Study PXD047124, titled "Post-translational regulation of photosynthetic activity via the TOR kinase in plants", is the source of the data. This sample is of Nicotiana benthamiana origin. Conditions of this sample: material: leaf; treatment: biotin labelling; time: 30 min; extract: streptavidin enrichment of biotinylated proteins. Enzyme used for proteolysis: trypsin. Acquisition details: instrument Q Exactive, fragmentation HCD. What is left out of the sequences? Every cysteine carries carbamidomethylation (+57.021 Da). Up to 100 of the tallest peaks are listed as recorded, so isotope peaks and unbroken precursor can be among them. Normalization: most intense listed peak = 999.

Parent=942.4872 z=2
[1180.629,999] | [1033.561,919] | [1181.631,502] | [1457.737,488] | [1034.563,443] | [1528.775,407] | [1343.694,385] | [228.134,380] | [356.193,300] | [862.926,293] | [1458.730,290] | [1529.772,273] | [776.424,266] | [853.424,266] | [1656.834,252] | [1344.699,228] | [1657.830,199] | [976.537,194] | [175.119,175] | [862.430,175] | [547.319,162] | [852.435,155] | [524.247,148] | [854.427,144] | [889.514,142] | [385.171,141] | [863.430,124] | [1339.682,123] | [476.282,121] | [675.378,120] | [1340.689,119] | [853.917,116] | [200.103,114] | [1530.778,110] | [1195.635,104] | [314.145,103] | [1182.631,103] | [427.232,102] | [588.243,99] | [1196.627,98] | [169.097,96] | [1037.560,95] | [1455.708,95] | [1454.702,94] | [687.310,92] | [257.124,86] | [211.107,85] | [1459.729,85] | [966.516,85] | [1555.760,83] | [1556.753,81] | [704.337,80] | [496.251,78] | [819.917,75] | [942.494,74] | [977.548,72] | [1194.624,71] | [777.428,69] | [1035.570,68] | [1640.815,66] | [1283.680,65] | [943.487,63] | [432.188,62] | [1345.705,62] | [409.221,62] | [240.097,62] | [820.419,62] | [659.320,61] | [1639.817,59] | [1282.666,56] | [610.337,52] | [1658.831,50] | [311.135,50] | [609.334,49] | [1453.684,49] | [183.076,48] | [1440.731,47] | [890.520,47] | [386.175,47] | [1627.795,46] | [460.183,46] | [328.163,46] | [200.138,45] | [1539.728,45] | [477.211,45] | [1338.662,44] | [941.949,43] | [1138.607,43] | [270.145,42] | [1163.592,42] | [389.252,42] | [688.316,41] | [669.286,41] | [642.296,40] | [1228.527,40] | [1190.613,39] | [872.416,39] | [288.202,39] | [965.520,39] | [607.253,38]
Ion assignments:
| m/z | ion |
|---|---|
| 175.12 | y1 +R |
| 288.20 | y2 +I |
| 389.25 | y3 +T |
| 476.28 | y4 +S |
| 547.32 | y5 +A |
| 675.38 | y6 +Q |
| 776.42 | y7 +T |
| 889.51 | y8 +L |
| 976.54 | y9 +S |
| 1033.56 | y10 +G |
| 1180.63 | y11 +F |
| 1343.69 | y12 +Y |
| 1457.74 | y13 +N |
| 1528.78 | y14 +A |
| 1656.83 | y15 +Q |
| 228.13 | b2 +VQ |
| 356.19 | b3 +Q |
| 427.23 | b4 +A |
| 704.34 | b6 +NY |
| 1639.82 | y15-NH3 |
| 819.92 | y15-H2O++ |
| 211.11 | b2-NH3 |
| 409.22 | b4-H2O |
| 524.25 | b5-NH3 |
| 687.31 | b6-NH3 |
| 200.14 | a2 |
| 200.10 | int QA |
| 257.12 | int QQ |
| 314.15 | int QAN |
| 328.16 | int QQA |
| 477.21 | int QANY |
| 688.32 | b6-NH3 isotope |
| 777.43 | y7 isotope |
| 820.42 | y15-H2O++ isotope |
| 890.52 | y8 isotope |
| 977.55 | y9 isotope |
| 1034.56 | y10 isotope |
| 1035.57 | y10 2nd isotope |
| 1181.63 | y11 isotope |
| 1182.63 | y11 2nd isotope |
| 1344.70 | y12 isotope |
| 1345.71 | y12 2nd isotope |
| 1458.73 | y13 isotope |
| 1459.73 | y13 2nd isotope |
| 1529.77 | y14 isotope |
| 1530.78 | y14 2nd isotope |
| 1640.82 | y15-NH3 isotope |
| 1657.83 | y15 isotope |
| 1658.83 | y15 2nd isotope |
Hits:
1. VQQANYFGSLTQASTIR: 99%
Chemical formula: C82H130N24O27
Monoisotopic mass: 1882.9537 Da
Cleavages seen: 15 of 16
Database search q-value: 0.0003
Neutral mass: 1882.960 Da